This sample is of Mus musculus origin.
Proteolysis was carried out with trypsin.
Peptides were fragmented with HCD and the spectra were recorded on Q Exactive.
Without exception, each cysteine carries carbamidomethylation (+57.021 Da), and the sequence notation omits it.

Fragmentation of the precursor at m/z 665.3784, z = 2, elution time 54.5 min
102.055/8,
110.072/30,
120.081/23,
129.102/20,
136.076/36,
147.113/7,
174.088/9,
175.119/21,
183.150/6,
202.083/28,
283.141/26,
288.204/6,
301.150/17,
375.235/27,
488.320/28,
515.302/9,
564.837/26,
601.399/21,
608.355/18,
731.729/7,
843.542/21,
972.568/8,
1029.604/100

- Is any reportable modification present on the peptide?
  Yes: a diglycine remnant of ubiquitin on K6.

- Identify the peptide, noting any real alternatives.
    NSVGEK[GG]ILSLR (confidence 99%)

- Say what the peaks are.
  - 1029.604: y8+
- 202.083: b2+
- 488.320: y4+
- 375.235: y3+
- 564.837: y9++
- 283.141: b3-H2O+
- 601.399: y5+
- 175.119: y1+
- 843.542: y6+
- 608.355: y10++
- 301.150: b3+
- 174.088: a2+
- 515.302: y8++
- 102.055: immonium E
- 972.568: y7+
- 288.204: y2+

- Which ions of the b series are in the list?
  b2 and b3.

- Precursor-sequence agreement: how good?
  The expected m/z is 665.3779, making the error +0.8 ppm.

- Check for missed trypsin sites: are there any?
  Missed sites: 0.

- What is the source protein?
  RISC-loading complex subunit TARBP2 (Tarbp2, P97473), residues 269 to 279.